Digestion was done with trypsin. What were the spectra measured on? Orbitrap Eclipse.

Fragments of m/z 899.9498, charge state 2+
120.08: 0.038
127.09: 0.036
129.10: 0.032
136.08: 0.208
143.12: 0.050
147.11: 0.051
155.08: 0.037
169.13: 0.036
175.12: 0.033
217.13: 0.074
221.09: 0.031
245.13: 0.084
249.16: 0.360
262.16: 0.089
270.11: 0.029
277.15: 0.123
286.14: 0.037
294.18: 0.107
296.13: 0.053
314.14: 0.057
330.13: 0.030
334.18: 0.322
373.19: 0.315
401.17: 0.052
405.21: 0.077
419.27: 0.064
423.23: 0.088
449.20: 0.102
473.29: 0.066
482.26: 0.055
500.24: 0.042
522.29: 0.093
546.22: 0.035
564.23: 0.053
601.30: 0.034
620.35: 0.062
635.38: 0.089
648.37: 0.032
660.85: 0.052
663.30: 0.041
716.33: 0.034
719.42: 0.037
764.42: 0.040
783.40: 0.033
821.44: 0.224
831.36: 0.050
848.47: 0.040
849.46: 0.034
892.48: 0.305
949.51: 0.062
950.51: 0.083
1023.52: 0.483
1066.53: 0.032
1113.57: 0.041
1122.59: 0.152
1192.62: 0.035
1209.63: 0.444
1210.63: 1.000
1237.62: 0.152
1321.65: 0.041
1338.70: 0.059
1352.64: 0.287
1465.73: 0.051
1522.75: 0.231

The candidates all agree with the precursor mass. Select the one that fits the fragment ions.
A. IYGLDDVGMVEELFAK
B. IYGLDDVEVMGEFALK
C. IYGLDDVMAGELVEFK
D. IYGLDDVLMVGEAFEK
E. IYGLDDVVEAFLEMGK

C fits best.

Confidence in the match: 99%
Peak assignments: 147.11 is y1, 294.18 is y2, 423.23 is y3, 522.29 is y4, 635.38 is y5, 764.42 is y6, 821.44 is y7, 892.48 is y8, 1023.52 is y9, 1122.59 is y10, 1237.62 is y11, 1352.64 is y12, 1465.73 is y13, 1522.75 is y14, 277.15 is b2, 334.18 is b3, 129.10 is y1-H2O, 405.21 is y3-H2O, 249.16 is a2, 221.09 is internal YG, 286.14 is internal GLD, 330.13 is internal DDV, 401.17 is internal GLDD, 449.20 is internal YGLD, 120.08 is imm(F), 136.08 is imm(Y)